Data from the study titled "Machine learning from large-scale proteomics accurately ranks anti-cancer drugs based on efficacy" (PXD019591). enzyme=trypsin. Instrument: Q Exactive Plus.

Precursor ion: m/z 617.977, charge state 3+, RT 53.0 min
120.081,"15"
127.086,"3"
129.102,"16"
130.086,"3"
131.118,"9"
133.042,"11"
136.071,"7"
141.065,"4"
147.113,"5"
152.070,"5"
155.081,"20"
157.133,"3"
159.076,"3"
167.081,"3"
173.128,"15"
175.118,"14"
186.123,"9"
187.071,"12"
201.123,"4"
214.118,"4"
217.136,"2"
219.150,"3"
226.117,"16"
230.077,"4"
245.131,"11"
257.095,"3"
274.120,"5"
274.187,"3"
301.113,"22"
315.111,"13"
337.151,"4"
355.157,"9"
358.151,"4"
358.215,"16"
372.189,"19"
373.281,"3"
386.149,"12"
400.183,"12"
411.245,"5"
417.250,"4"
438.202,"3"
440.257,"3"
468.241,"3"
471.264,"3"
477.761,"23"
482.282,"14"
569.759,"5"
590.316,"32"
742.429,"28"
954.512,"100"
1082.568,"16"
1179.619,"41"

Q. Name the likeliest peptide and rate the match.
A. ADNVIC(+57.02)PGAPDFLAHVR
ID confidence: 99%
Next best: none in contention

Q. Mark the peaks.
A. y8 954.512 | y11 1179.619 | y11(2+) 590.316 | y6 742.429 | y8(2+) 477.761 | b3 301.113 | int. PG 155.081 | a4 372.189 | int. PGA 226.117 | y10 1082.568 | immonium F 120.081 | y1 175.118 | y4 482.282 | int. C(+57.02)PG 315.111 | int. C(+57.02)PGA 386.149 | b4 400.183 | b2 187.071 | immonium C(cam) 133.042 | int. NV-CO 186.123 | int. IC(+57.02) 274.120 | y3 411.245 | int. DN 230.077 | int. NV 214.118 | int. PG-CO 127.086 | a2 159.076 | y2 274.187

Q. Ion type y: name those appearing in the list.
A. y1, y2, y3, y4, y6, y8, y10 and y11.